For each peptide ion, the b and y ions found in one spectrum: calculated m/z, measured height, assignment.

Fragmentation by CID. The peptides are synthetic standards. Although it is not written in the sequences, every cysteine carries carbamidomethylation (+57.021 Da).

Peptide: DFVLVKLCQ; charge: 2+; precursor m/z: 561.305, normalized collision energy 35
263.103/44(b2)  307.107/7(y2)  324.181/1(y5(2+))  351.713/1(b6(2+))
362.171/63(b3)  408.255/1(b7(2+))  420.191/8(y3)  430.257/18(y7(2+))
475.255/49(b4)  488.270/2(b8(2+))  503.791/1(y8(2+))  548.286/62(y4)
574.324/35(b5)  647.354/81(y5)  702.419/2(b6)  760.439/100(y6)
815.503/10(b7)  859.507/35(y7)  975.533/24(b8)  1006.575/1(y8)

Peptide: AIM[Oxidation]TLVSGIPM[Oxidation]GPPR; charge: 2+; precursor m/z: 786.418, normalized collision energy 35
272.172/1(y2)  332.164/1(b3)  369.224/1(y3)  420.723/1(y8(2+))
426.246/2(y4)  433.212/1(b4)  464.239/1(y9(2+))  513.774/1(y10(2+))
546.296/6(b5)  573.281/1(y5)  620.840/1(y12(2+))  645.364/11(b6)
670.334/100(y6)  694.357/2(y13(2+))  732.396/10(b7)  750.899/1(y14(2+))
789.417/1(b8)  840.440/20(y8)  902.502/68(b9)  927.472/22(y9)
999.554/1(b10)  1026.540/23(y10)  1139.624/1(y11)  1146.590/2(b11)
1203.611/2(b12)  1240.672/1(y12)  1300.664/1(b13)

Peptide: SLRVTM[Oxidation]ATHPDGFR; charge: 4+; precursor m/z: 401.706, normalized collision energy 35
175.119/2(y1)  179.116/1(b3(2+))  201.123/5(b2)  228.650/1(b4(2+))
243.454/1(y6(3+))  277.137/1(y7(3+))  279.174/2(b5(2+))  296.148/20(y5(2+))
322.187/1(y2)  349.827/5(y9(3+))  352.692/4(b6(2+))  357.224/2(b3)
364.677/1(y6(2+))  370.862/1(b10(3+))  379.209/4(y3)  383.510/20(y10(3+))
388.210/2(b7(2+))  409.205/1(b11(3+))  415.201/1(y7(2+))  416.533/1(y11(3+))
428.212/1(b12(3+))  438.734/1(b8(2+))  450.720/18(y8(2+))  456.293/2(b4)
468.566/100(y12(3+))  477.235/1(b13(3+))  494.236/2(y4)  506.261/11(y13(3+))
507.263/5(b9(2+))  524.237/9(y9(2+))  555.790/1(b10(2+))  557.341/2(b5)
574.761/3(y10(2+))  591.289/3(y5)  613.303/1(b11(2+))  624.296/1(y11(2+))
641.814/1(b12(2+))  702.346/1(y12(2+))  704.376/1(b6)  715.348/1(b13(2+))
728.347/1(y6)  758.888/1(y13(2+))  775.413/1(b7)  829.395/1(y7)
876.461/1(b8)  900.432/1(y8)

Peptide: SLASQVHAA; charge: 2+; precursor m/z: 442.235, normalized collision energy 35
161.092/1(y2)  199.113/1(y4(2+))  201.123/36(b2)  263.143/1(y5(2+))
272.160/11(b3)  298.151/7(y3)  342.177/7(y7(2+))  359.193/4(b4)
362.193/1(b7(2+))  397.219/20(y4)  398.719/7(y8(2+))  487.251/6(b5)
525.278/6(y5)  586.320/3(b6)  612.310/27(y6)  683.347/100(y7)
723.378/2(b7)  794.416/1(b8)  796.431/1(y8)

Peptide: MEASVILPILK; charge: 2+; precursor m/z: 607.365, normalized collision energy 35
260.197/1(y2)  261.090/18(b2)  332.127/17(b3)  348.755/1(y6(2+))
373.281/1(y3)  398.289/1(y7(2+))  419.159/8(b4)  470.334/43(y4)
477.323/1(y9(2+))  518.228/24(b5)  541.845/1(y10(2+))  583.418/34(y5)
631.312/10(b6)  696.502/100(y6)  744.396/16(b7)  795.570/21(y7)
841.449/1(b8)  882.602/20(y8)  953.639/46(y9)  954.533/25(b9)
1067.617/4(b10)  1082.682/3(y10)

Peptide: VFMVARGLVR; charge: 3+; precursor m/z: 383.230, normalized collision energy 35
175.119/1(y1)  247.144/21(b2)  274.187/1(y2)  300.701/1(y5(2+))
336.219/4(y6(2+))  352.699/1(b6(2+))  387.271/1(y3)  437.752/1(b8(2+))
444.293/1(y4)  451.274/100(y8(2+))  477.253/1(b4)  487.286/1(b9(2+))
524.808/39(y9(2+))  548.290/1(b5)  600.394/1(y5)  671.431/1(y6)
874.497/1(b8)